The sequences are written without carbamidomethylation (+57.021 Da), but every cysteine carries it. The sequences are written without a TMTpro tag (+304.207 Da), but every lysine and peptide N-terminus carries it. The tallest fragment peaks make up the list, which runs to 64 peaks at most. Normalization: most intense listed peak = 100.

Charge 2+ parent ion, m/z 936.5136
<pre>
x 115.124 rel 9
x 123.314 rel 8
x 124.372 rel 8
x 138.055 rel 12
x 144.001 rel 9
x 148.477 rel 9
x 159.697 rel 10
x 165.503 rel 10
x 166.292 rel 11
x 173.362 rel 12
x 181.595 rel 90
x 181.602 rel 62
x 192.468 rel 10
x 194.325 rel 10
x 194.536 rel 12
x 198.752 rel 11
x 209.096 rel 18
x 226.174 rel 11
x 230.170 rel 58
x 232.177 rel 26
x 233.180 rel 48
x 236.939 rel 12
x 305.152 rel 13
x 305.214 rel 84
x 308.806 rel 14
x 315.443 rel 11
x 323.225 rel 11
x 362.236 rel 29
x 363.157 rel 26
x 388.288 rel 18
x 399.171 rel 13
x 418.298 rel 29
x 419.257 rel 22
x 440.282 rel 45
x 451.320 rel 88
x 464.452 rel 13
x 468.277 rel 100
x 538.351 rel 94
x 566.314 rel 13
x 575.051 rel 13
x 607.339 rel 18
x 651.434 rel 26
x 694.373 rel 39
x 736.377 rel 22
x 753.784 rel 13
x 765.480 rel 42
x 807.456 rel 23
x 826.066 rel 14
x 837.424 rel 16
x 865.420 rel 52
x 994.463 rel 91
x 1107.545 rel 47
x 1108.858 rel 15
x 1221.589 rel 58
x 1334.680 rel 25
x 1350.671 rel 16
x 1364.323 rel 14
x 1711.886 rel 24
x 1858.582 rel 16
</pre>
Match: GGTSEEEINLSK
Est. probability: 0.99
Formula: C67[13C]14H136N16[15N]4O29
Calculated monoisotopic mass: 1871.0133 Da
Mass error: -0.4 ppm
Bond coverage: 10 of 11
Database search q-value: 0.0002
Organism: Mus musculus
Neutral mass: 1871.013 Da
Order taken from the database: T3-S4
Assigned peaks:
<pre>
x 115.124 rel 9 annotation n/a
x 123.314 rel 8 annotation n/a
x 124.372 rel 8 annotation n/a
x 138.055 rel 12 annotation n/a
x 144.001 rel 9 annotation n/a
x 148.477 rel 9 annotation n/a
x 159.697 rel 10 annotation n/a
x 165.503 rel 10 annotation n/a
x 166.292 rel 11 annotation n/a
x 173.362 rel 12 annotation n/a
x 181.595 rel 90 annotation n/a
x 181.602 rel 62 annotation n/a
x 192.468 rel 10 annotation n/a
x 194.325 rel 10 annotation n/a
x 194.536 rel 12 annotation n/a
x 198.752 rel 11 annotation n/a
x 209.096 rel 18 annotation n/a
x 226.174 rel 11 annotation n/a
x 230.170 rel 58 annotation n/a
x 232.177 rel 26 annotation n/a
x 233.180 rel 48 annotation n/a
x 236.939 rel 12 annotation n/a
x 305.152 rel 13 annotation n/a
x 305.214 rel 84 annotation intact tag
x 308.806 rel 14 annotation n/a
x 315.443 rel 11 annotation n/a
x 323.225 rel 11 annotation n/a
x 362.236 rel 29 annotation b1
x 363.157 rel 26 annotation n/a
x 388.288 rel 18 annotation n/a
x 399.171 rel 13 annotation n/a
x 418.298 rel 29 annotation n/a
x 419.257 rel 22 annotation b2
x 440.282 rel 45 annotation n/a
x 451.320 rel 88 annotation y1
x 464.452 rel 13 annotation n/a
x 468.277 rel 100 annotation n/a
x 538.351 rel 94 annotation y2
x 566.314 rel 13 annotation n/a
x 575.051 rel 13 annotation n/a
x 607.339 rel 18 annotation b4
x 651.434 rel 26 annotation y3
x 694.373 rel 39 annotation n/a
x 736.377 rel 22 annotation b5
x 753.784 rel 13 annotation n/a
x 765.480 rel 42 annotation y4
x 807.456 rel 23 annotation n/a
x 826.066 rel 14 annotation n/a
x 837.424 rel 16 annotation a6
x 865.420 rel 52 annotation b6
x 994.463 rel 91 annotation b7
x 1107.545 rel 47 annotation b8
x 1108.858 rel 15 annotation n/a
x 1221.589 rel 58 annotation b9
x 1334.680 rel 25 annotation b10
x 1350.671 rel 16 annotation n/a
x 1364.323 rel 14 annotation n/a
x 1711.886 rel 24 annotation n/a
x 1858.582 rel 16 annotation n/a
</pre>

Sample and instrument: The sample was taken from Mus musculus. Conditions of this sample: material: liver; mixed channels: liver from 8 mouse strains (129S1/SvImJ, A/J, C57BL/6J, CAST/EiJ, NOD/ShiLtJ, NZO/HlLtJ, PWK/PhJ, WSB/EiJ). Enzyme: trypsin. Instrument: Orbitrap Eclipse, HCD.